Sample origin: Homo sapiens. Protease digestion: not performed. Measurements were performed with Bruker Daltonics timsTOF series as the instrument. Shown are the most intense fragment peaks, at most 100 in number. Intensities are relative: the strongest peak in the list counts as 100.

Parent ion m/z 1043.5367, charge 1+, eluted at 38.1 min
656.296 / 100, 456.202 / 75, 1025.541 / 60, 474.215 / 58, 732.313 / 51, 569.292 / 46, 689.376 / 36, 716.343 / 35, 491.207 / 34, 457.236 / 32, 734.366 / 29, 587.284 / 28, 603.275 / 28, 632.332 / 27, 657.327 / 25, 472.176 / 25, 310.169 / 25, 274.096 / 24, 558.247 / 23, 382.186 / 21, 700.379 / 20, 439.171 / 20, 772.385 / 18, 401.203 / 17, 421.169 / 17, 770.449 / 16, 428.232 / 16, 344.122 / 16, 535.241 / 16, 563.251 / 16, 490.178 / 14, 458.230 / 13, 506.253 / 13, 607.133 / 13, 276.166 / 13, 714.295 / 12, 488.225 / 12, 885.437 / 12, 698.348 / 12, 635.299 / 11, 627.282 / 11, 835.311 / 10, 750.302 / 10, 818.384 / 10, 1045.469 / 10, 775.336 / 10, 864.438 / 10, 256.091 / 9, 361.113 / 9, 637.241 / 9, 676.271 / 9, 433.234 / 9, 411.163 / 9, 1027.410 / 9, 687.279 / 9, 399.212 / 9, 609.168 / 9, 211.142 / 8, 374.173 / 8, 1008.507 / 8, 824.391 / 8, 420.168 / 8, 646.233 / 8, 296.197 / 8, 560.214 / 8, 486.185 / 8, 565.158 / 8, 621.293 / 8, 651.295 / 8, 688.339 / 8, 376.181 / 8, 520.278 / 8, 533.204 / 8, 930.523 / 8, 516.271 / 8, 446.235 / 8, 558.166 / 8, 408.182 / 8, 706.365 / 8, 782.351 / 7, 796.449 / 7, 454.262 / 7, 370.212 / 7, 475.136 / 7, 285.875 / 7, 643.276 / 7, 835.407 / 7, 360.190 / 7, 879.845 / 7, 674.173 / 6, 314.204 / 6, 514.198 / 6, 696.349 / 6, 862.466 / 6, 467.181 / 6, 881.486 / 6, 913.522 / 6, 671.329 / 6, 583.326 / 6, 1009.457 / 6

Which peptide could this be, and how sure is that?
GTDLSIFKY - confident, 99%

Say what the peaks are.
{"b5-H2O": 456.202, "parent-H2O": 1025.541, "b5": 474.215, "b6-H2O": 569.292, "b7-H2O": 716.343, "y3": 457.236, "b7": 734.366, "b6": 587.284, "y5": 657.327, "y2": 310.169, "b3": 274.096, "y6": 770.449, "y7": 885.437, "a7": 706.365, "int(LSI)": 314.204, "b8": 862.466}

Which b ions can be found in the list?
b3, b5, b6, b7 and b8.

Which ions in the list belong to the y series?
y2, y3, y5, y6 and y7.

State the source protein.
Syndetin (VPS50, Q96JG6), residues 401 to 409.